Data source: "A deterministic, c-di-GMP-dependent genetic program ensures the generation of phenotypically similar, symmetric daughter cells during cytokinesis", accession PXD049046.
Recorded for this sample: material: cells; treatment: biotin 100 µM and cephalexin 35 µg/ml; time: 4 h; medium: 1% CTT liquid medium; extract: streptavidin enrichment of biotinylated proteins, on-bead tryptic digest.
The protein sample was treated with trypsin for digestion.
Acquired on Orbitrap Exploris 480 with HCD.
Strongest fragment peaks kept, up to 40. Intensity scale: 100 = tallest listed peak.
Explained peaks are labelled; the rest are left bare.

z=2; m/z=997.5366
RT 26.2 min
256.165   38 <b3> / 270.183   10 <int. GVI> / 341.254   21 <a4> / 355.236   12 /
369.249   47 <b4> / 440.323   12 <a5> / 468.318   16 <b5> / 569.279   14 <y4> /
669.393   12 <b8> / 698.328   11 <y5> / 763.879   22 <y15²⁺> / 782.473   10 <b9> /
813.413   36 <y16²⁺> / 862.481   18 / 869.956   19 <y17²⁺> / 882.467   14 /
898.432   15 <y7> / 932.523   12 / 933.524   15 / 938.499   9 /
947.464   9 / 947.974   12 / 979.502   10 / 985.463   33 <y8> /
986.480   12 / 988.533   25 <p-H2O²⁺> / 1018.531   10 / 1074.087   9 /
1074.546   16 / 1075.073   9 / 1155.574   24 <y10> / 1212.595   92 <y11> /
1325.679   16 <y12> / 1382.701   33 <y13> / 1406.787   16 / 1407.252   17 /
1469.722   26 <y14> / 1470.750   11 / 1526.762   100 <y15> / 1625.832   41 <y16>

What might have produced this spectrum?
VGVIVGSGIGGISSLEEQHR, probability 99%

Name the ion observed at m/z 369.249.
At m/z 369.249 the ion is b4, which denotes the first 4 residues (VGVI), charge 1+.

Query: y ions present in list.
y4, y5, y7, y8, y10, y11, y12, y13, y14, y15, y16 and y17.

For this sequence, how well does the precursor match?
The error is -0.3 ppm, given a calculated m/z of 997.5369.

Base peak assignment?
That's y15 at m/z 1526.762, in other words the last 15 residues (GSGIGGISSLEEQHR), charge 1+.